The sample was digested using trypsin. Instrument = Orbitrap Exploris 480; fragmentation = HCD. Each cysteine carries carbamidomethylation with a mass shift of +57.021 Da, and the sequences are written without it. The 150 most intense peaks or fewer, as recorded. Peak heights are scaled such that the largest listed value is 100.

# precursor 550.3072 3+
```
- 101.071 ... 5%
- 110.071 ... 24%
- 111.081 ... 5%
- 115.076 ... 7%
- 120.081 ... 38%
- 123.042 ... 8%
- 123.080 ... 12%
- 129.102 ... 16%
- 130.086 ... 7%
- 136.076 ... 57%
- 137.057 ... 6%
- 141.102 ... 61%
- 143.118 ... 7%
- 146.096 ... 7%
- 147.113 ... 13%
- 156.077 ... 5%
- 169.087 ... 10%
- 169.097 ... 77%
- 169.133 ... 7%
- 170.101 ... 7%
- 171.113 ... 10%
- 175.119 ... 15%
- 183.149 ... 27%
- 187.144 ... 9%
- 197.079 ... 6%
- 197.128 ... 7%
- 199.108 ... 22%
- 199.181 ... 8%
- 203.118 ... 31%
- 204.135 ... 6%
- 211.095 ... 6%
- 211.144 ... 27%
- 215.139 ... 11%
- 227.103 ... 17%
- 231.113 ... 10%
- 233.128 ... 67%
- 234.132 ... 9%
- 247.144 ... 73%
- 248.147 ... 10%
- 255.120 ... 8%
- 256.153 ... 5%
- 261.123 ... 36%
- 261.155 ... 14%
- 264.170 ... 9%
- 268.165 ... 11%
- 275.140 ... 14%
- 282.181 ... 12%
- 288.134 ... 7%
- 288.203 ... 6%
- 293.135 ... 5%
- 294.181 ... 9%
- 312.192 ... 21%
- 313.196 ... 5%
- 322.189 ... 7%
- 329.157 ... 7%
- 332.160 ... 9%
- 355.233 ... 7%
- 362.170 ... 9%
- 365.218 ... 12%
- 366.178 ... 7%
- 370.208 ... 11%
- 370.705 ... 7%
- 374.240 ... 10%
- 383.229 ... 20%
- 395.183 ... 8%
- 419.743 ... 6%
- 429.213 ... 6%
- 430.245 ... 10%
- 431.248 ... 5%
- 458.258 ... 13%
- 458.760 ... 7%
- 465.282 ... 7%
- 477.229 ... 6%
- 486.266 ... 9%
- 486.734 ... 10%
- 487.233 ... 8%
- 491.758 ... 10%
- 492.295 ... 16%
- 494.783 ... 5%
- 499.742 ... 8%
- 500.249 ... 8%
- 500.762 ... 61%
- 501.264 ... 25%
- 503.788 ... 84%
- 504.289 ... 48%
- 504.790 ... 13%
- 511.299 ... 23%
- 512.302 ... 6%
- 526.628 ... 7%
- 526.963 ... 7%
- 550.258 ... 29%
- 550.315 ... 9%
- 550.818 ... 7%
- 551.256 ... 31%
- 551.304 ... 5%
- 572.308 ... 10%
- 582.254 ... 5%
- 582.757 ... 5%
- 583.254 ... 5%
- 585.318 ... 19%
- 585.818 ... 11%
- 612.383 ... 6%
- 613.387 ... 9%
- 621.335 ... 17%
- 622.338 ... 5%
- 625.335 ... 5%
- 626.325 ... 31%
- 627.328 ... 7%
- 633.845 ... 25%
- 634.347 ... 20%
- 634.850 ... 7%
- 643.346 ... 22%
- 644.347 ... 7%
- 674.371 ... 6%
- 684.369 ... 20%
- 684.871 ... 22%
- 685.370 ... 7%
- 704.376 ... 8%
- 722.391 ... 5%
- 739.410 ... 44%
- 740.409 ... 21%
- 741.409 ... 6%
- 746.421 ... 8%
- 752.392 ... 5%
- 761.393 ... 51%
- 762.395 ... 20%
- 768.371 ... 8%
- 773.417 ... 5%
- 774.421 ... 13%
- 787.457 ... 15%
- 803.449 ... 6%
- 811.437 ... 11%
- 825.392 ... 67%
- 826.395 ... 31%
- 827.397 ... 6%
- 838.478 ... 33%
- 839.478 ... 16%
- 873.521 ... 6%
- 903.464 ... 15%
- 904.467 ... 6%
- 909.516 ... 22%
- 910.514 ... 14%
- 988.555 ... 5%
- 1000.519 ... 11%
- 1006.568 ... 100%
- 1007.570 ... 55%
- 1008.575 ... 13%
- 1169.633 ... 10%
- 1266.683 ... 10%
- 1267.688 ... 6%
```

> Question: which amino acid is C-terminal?
Lysine, K.

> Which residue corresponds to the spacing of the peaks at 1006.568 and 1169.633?
Gap of 163.065 observed, consistent with residue mass 163.063 for tyrosine (Y).

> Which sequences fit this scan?
APLTPYPAVLDHLGGK
Confidence: 99%

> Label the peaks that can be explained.
110.071: imm. H
129.102: y1-18
130.086: y1-17
136.076: imm. Y
141.102: a2
143.118: int AV-28
147.113: y1
169.097: b2
170.101: b2 isotope
171.113: int AV
183.149: int PL-28
187.144: int LT-28
197.128: int LT-18
199.108: int TP
204.135: y2
211.144: int PL
215.139: int LT
233.128: int PY-28
234.132: int PY-28 isotope
256.153: y5^2
261.123: int PY
261.155: y3
264.170: b3-18
268.165: int PAV
282.181: b3
294.181: int PLT-18
312.192: int PLT
313.196: int PLT isotope
332.160: int YPA
355.233: a4
362.170: int TPY
365.218: b4-18
366.178: int LDH
370.208: y7^2
374.240: y4
383.229: b4
419.743: y8^2
429.213: int PYPA
494.783: y10-18^2
503.788: y10^2
504.289: y10^2 isotope
504.790: y10^2 2nd isotope
511.299: y5
512.302: y5 isotope
526.628: y15^3
526.963: y15^3 isotope
572.308: int PLTPY
585.318: y11^2
585.818: y11^2 isotope
625.335: b6-18
626.325: y6
627.328: y6 isotope
633.845: y12^2
634.347: y12^2 isotope
634.850: y12^2 2nd isotope
643.346: b6
644.347: b6 isotope
684.369: y13^2
684.871: y13^2 isotope
685.370: y13^2 2nd isotope
722.391: b7-18
739.410: y7
740.409: y7 isotope
741.409: y7 2nd isotope
811.437: b8
838.478: y8
839.478: y8 isotope
909.516: y9
910.514: y9 isotope
988.555: y10-18
1006.568: y10
1007.570: y10 isotope
1008.575: y10 2nd isotope
1169.633: y11
1266.683: y12
1267.688: y12 isotope